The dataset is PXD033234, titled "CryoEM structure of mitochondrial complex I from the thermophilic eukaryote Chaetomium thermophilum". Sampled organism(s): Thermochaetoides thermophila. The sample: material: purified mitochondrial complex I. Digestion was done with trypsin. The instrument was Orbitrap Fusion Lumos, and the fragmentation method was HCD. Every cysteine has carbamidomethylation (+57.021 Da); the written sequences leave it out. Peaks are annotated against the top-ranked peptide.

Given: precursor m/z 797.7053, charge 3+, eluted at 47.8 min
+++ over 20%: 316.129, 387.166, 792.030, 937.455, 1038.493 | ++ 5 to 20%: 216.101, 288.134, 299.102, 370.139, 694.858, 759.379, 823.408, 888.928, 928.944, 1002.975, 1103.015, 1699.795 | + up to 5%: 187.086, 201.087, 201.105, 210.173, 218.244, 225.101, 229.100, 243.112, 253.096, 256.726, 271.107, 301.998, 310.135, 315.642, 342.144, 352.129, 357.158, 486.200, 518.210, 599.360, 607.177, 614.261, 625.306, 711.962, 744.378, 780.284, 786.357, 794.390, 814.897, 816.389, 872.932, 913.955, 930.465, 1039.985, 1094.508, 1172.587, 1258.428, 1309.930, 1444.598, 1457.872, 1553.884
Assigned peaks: y15²⁺ at 937.46 | y17²⁺ at 1038.49 | b3 at 387.17 | b2 at 316.13 | p-NH3³⁺ at 792.03 | y16²⁺ at 1002.98 | a2 at 288.13 | y18²⁺ at 1103.02 | y15-NH3²⁺ at 928.94 | y14²⁺ at 888.93 | y13²⁺ at 823.41 | y12²⁺ at 759.38 | y11²⁺ at 694.86 | int PMQ at 357.16 | y7-NH3 at 930.47 | y18-NH3²⁺ at 1094.51 | y13-NH3²⁺ at 814.90 | y6-NH3 at 744.38 | y9-NH3 at 1172.59 | int PMQE at 486.20 | int EA at 201.09 | int MP-CO at 201.11 | int PMQEQ at 614.26 | b4 at 518.21 | int MP at 229.10
Interpretation: WEAMPMQEQAELWMALRDR
Confidence in the match: 0.99
Mods: none | Calculated monoisotopic mass: 2390.0970 Da | Error: -1.2 ppm | Share of listed intensity explained: 76% | Protein: Cytochrome c oxidase polypeptide V (CTHT_0001220, G0RZ05) | Organism: Chaetomium thermophilum | Neutral mass: 2390.094 Da